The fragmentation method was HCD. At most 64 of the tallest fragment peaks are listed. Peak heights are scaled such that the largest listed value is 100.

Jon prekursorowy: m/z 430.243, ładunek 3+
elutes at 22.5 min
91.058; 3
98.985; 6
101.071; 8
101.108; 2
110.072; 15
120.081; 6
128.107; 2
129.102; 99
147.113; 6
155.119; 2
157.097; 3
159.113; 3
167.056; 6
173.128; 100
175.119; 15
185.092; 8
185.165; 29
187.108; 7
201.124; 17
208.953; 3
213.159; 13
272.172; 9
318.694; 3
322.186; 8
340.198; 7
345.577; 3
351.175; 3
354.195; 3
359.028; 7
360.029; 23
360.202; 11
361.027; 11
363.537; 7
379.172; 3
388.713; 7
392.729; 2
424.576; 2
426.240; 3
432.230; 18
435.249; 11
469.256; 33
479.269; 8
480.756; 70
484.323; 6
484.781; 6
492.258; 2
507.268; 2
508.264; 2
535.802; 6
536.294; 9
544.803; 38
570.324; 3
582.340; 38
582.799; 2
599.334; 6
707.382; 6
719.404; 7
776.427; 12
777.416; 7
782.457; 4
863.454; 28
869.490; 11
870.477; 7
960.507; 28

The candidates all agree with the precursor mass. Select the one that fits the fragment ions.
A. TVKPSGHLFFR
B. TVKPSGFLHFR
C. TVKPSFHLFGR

A.

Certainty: almost certain
Peak assignments: 173.128 [a2+], 480.756 [y8++], 582.340 [y4+], 544.803 [y9++], 469.256 [y3+], 960.507 [y8+], 863.454 [y7+], 432.230 [y7++], 201.124 [b2+], 175.119 [y1+], 110.072 [immonium H], 776.427 [y6+], 360.202 [y5++], 536.294 [y9-NH3++], 185.092 [PS internal], 322.186 [y2+], 388.713 [y6++], 719.404 [y5+], 363.537 [y9+++], 707.382 [b7+], 120.081 [immonium F], 535.802 [y9-H2O++], 570.324 [b6+], 379.172 [PSGH internal], 354.195 [b7++], 157.097 [PS-CO internal], 101.108 [immonium K], 492.258 [PSGHL internal]